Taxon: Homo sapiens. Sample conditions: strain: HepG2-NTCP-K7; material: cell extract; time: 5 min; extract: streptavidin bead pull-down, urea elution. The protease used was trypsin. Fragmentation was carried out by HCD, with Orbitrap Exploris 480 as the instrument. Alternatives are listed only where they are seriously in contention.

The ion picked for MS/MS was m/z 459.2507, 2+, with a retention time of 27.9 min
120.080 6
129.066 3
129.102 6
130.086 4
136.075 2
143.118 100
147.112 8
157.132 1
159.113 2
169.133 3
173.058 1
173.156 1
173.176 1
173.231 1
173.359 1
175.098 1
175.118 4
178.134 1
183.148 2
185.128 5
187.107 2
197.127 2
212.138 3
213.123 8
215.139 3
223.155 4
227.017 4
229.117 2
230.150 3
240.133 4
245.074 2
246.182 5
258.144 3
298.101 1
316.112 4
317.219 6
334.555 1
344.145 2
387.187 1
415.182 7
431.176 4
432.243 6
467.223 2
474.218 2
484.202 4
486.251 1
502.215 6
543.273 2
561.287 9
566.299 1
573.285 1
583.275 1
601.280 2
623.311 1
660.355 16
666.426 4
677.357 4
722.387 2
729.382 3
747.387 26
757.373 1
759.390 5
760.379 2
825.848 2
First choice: (+57.02)-LSVEDAVK, probability 85%
Mods: carbamidomethylation on the N-terminus | Theoretical neutral mass: 916.4866 Da | Intensity explained: 70% | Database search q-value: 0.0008 | Protein: Epiplakin (EPPK1, P58107) | Species: Homo sapiens | Stretches of unproven order: none
Peak assignments:
129.10 → y1-H2O
130.09 → y1-NH3
143.12 → a1
147.11 → y1
159.11 → internal SV-CO
187.11 → internal SV
229.12 → internal VE
230.15 → a2
240.13 → b2-H2O
245.07 → internal ED
246.18 → y2
258.14 → b2
298.10 → internal EDA-H2O
316.11 → internal EDA
317.22 → y3
344.15 → internal VED
415.18 → internal VEDA
431.18 → internal SVED
432.24 → y4
486.25 → b4
543.27 → y5-H2O
561.29 → y5
573.29 → a5
583.28 → b5-H2O
601.28 → b5
660.36 → y6
729.38 → y7-H2O
747.39 → y7